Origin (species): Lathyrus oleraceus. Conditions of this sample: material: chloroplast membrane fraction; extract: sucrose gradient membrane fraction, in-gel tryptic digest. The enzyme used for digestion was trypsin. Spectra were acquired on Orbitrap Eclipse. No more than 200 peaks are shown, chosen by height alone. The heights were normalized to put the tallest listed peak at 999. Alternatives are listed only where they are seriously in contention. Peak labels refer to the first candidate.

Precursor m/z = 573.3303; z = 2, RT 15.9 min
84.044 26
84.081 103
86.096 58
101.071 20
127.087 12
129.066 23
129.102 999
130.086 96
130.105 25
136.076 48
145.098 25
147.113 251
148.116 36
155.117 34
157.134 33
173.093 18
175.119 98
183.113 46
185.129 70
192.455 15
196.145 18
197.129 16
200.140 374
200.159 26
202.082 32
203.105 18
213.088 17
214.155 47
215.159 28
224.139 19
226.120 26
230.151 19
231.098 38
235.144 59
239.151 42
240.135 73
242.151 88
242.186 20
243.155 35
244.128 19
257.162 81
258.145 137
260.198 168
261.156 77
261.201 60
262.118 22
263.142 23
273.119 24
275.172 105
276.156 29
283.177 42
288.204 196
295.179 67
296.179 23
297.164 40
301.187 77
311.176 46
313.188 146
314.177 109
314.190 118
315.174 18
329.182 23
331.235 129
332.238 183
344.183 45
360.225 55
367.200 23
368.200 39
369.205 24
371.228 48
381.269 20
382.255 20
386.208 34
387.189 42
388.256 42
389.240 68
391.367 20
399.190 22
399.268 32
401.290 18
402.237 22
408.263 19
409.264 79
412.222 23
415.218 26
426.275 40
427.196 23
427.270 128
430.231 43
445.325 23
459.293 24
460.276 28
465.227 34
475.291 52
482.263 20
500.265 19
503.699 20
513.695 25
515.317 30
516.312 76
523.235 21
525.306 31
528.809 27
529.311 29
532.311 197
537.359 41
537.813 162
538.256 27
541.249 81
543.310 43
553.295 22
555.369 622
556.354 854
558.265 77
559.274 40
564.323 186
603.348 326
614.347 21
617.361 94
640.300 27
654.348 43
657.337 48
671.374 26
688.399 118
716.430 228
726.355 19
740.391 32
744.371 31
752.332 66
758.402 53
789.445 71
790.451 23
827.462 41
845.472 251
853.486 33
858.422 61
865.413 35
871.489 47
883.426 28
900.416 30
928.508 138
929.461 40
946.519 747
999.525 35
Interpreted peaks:
147.113: y1 +K
275.172: y2 +Q
388.256: y3 +I
475.291: y4 +S
532.311: y5 +G
603.348: y6 +A
716.430: y7 +L
845.472: y8 +E
946.519: y9 +T
537.813: y10^2+ +K
200.140: b2 +AK
301.187: b3 +T
430.231: b4 +E
543.310: b5 +L
614.347: b6 +A
671.374: b7 +G
758.402: b8 +S
871.489: b9 +I
129.102: y1-H2O
130.086: y1-NH3
257.162: y2-H2O
258.145: y2-NH3
371.228: y3-NH3
827.462: y8-H2O
928.508: y9-H2O
528.809: y10-H2O^2+
183.113: b2-NH3
283.177: b3-H2O
412.222: b4-H2O
525.306: b5-H2O
654.348: b7-NH3
740.391: b8-H2O
853.486: b9-H2O
402.237: a4
515.317: a5
564.323: prec-H2O^2+
242.151: int(LAG)
329.182: int(SIQ)
344.183: int(TEL)
415.218: int(TELA)
84.044: immonium E-H2O
84.081: immonium K-NH3
86.096: immonium L/I
101.071: immonium Q
130.105: y1-H2O 13C
148.116: y1 13C
243.155: int(LAG) 13C
529.311: y10-H2O^2+ 13C
Top candidate: AKTELAGSIQK
Reliability: 0.99
Alternatives: n/a
Modifications: none
Elemental formula: C49H88N14O17
Monoisotopic mass: 1144.6452 Da
Precursor mass error: +0.7 ppm
Share of listed intensity explained: 49%
Bond coverage: 10 of 10
Observed mass: 1144.646 Da
Stretches of unproven order: none